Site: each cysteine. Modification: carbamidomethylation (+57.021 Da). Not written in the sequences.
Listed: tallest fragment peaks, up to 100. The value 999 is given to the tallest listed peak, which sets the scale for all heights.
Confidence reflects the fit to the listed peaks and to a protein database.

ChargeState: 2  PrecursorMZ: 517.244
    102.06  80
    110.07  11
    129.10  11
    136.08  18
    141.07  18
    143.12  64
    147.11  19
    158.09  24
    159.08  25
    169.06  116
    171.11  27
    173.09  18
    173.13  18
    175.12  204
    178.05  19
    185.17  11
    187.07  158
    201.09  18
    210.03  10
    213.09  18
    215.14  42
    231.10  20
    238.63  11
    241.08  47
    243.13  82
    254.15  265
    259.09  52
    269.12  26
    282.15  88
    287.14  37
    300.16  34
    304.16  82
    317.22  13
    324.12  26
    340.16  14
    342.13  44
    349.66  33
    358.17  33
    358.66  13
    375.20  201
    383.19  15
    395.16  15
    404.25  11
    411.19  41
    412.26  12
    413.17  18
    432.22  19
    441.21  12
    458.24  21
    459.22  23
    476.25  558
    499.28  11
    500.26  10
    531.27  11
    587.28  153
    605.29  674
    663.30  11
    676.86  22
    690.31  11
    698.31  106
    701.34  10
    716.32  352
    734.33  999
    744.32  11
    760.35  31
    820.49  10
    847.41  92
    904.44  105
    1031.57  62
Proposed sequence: EGIEETAER
Posterior probability: 0.99
Alternative assignments: none found
Modified residues: none
Molecular formula: C41H68N12O19
Cleavages seen: 8 of 8
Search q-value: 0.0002
Protein: S1 RNA-binding domain-containing protein 1 (Srbd1, Q497V5)
Species: Mus musculus
Observed mass: 1032.473 Da
Order not fixed by the main ion series: none
Peak annotations: 102.06 = a1+; 143.12 = int GI-CO; 158.09 = y1-NH3+; 159.08 = a2+; 169.06 = b2-H2O+; 171.11 = int GI; 173.09 = int TA; 175.12 = y1+; 187.07 = b2+; 201.09 = int AE; 213.09 = int ET-H2O; 215.14 = int IE-CO; 231.10 = int ET; 238.63 = y4++; 241.08 = int EE-H2O; 243.13 = int IE; 259.09 = int EE; 282.15 = b3-H2O+; 287.14 = y2-NH3+; 300.16 = b3+; 304.16 = y2+; 358.17 = y3-NH3+; 358.66 = y6-H2O++; 375.20 = y3+; 411.19 = b4-H2O+; 458.24 = y4-H2O+; 459.22 = y4-NH3+; 476.25 = y4+; 587.28 = y5-H2O+; 605.29 = y5+; 716.32 = y6-H2O+; 734.33 = y6+; 847.41 = y7+; 904.44 = y8+

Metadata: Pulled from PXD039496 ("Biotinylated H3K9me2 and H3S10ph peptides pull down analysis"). Organism of origin: Mus musculus. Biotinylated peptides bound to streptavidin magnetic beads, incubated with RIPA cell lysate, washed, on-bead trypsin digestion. The sample: strain: EGFP-SSC cell line; material: spermatogonial stem cell lysate; treatment: H3K9me2 peptide bait; time: 48 h differentiation co-culture; extract: biotin-streptavidin peptide pull-down, on-bead digest. Peptides were produced with trypsin as the protease. What were the spectra measured on? Orbitrap Fusion Lumos. These are deconvoluted peaks, so an ion of higher charge, the precursor included, can appear at its 1+ m/z.